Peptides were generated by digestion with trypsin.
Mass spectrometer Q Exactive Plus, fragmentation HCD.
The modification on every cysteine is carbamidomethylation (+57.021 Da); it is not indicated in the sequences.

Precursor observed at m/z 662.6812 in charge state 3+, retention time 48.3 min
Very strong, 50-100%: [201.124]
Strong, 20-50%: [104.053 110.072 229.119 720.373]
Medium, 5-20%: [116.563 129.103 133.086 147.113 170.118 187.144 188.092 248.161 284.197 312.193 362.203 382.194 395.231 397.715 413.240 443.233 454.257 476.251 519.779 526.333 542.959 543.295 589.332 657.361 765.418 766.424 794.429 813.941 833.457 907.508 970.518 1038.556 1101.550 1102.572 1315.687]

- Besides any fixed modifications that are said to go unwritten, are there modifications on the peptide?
  Yes. Reportable: hydroxyisobutyrylation on K5.

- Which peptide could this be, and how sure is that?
  1. DLMPK[+86.0368]TIMHLMINNTK, probability 90%

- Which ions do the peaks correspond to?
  {"y1": 147.113, "y2": 248.161, "y3": 362.203, "y4": 476.251, "y5": 589.332, "y6": 720.373, "y7": 833.457, "y8": 970.518, "y9": 1101.550, "y11": 1315.687, "y12++": 765.418, "y13++": 813.941, "b2": 229.119, "y1-H2O": 129.103, "a2": 201.124, "int(PK[+86.0368]-CO)": 284.197, "int(PK[+86.0368])": 312.193, "int(IMH)": 382.194, "int(PK[+86.0368]T-H2O)": 395.231, "int(PK[+86.0368]T)": 413.240, "int(MPK[+86.0368])": 443.233, "int(PK[+86.0368]TIM)": 657.361, "int(PK[+86.0368]TIMH)": 794.429, "Imm-M": 104.053, "Imm-H": 110.072}

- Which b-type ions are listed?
  b2.